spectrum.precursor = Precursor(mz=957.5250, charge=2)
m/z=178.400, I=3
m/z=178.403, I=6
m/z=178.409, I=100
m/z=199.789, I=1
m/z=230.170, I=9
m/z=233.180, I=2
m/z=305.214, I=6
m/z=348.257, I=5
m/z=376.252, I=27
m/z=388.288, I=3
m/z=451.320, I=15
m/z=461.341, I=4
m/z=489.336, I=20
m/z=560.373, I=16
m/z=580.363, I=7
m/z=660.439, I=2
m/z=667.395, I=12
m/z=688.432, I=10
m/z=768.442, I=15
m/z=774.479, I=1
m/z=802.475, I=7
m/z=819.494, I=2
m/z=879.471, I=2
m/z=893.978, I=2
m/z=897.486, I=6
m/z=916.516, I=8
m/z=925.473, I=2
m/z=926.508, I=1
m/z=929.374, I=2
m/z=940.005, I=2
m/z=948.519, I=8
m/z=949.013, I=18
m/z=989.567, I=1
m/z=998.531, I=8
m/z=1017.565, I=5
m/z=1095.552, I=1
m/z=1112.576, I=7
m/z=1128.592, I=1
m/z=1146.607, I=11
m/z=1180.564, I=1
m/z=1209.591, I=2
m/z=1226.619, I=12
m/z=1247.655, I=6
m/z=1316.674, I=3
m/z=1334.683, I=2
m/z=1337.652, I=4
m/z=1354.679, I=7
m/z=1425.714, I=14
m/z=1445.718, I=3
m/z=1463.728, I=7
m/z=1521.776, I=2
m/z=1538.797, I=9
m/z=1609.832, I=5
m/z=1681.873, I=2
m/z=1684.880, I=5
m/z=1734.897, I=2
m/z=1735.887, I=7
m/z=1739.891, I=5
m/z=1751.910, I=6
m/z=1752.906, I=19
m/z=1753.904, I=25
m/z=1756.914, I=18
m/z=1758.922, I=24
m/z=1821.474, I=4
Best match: [TMTpro]-ALAQNNTETSEK[TMTpro] [99%]
Modified residues: a TMTpro tag on the N-terminus and a TMTpro tag on K12 | Calculated mass: 1913.0351 Da | Error: +0.2 ppm | Organism: Homo sapiens | Measured neutral mass: 1913.035 Da | Termini: one end was not made by the enzyme
Annotated peaks: 451.320 y1, 580.363 y2, 667.395 y3, 768.442 y4, 897.486 y5, 998.531 y6, 1112.576 y7, 1226.619 y8, 1354.679 y9, 1425.714 y10, 1538.797 y11, 376.252 b1, 489.336 b2, 560.373 b3, 688.432 b4, 802.475 b5, 916.516 b6, 1017.565 b7, 1146.607 b8, 1247.655 b9, 1334.683 b10, 1463.728 b11, 879.471 y5-H2O, 1095.552 y7-NH3, 1209.591 y8-NH3, 1337.652 y9-NH3, 1521.776 y11-NH3, 1128.592 b8-H2O, 1316.674 b10-H2O, 1445.718 b11-H2O, 348.257 a1, 461.341 a2, 660.439 a4, 774.479 a5, 989.567 a7, 948.519 precursor-H2O²⁺, 949.013 precursor-NH3²⁺, 305.214 tag ion

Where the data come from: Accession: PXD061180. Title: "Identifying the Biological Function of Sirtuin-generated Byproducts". Biological source: Homo sapiens. Experimental condition: strain: HCT116; material: cell lysate; extract: soluble fraction after 48-58 °C heat gradient; multiplexed treatments: water control, O-acetyl-ADP-ribose, ADP-ribose, nicotinamide, NAD, AMP (1 mM each). Digestion of the proteins employed trypsin. MS2 spectra: HCD, acquired on Orbitrap Fusion Lumos.